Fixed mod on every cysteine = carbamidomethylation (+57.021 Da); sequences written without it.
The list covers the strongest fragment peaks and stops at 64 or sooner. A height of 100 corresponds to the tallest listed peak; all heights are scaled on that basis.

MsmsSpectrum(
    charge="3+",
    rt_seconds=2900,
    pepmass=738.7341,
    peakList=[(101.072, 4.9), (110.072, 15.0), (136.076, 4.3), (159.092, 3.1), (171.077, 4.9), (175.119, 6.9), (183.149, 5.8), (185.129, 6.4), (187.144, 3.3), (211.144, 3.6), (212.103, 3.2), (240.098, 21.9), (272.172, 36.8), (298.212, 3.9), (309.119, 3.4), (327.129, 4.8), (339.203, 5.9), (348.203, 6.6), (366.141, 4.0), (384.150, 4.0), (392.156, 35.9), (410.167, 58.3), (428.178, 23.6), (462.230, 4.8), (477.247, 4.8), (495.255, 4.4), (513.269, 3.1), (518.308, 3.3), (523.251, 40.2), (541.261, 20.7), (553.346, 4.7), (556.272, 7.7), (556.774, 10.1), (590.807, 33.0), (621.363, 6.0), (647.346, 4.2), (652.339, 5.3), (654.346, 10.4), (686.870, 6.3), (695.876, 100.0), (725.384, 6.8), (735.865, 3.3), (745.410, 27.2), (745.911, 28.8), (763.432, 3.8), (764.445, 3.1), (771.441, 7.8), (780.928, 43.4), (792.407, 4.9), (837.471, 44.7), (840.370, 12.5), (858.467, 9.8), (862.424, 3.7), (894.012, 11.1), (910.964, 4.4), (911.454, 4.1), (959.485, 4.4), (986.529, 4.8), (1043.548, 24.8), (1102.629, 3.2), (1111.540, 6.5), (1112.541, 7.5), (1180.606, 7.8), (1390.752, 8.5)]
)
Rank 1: [Gln->pyro-Glu]-QQSTLIAVPLHGQSPLVTGER (99%)
Mods: cyclisation to pyroglutamate on the N-terminus; Calculated monoisotopic mass: 2213.1804 Da; Explained intensity: 75%; Backbone bonds with an ion: 15 of 20; Protein: Histone deacetylase 5 (HDAC5, Q9UQL6); Location: 456-476; Stretches of unproven order: Q1-Q2, P15-V17, T18-E20
Peaks accounted for:
  101.072 imm(Q)
  110.072 imm(H)
  175.119 y1
  183.149 int(PL-CO)
  185.129 int(IA)
  211.144 int(PL)
  212.103 a2
  240.098 b2
  298.212 int(LIA)
  309.119 b3-H2O
  327.129 b3
  348.203 int(PLH)
  410.167 b4-H2O
  428.178 b4
  462.230 y4
  513.269 y10-H2O 2+
  523.251 b5-H2O
  541.261 b5
  590.807 y11 2+
  647.346 y12 2+
  654.346 b6
  686.870 y13-H2O 2+
  695.876 y13 2+
  725.384 b7
  745.410 y14 2+
  745.911 y14 2+ isotope
  771.441 y7
  780.928 y15 2+
  837.471 y16 2+
  858.467 y8
  894.012 y17 2+
  986.529 y9
  1043.548 y10
  1180.606 y11
  1390.752 y13

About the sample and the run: Source organism: Homo sapiens. Sample details: strain: HEK293T; medium: DMEM with 10% fetal calf serum and 2 mM glutamine; method: Q Exactive, HCD, label-free. Protease used: trypsin. Tandem mass spectra were obtained by HCD.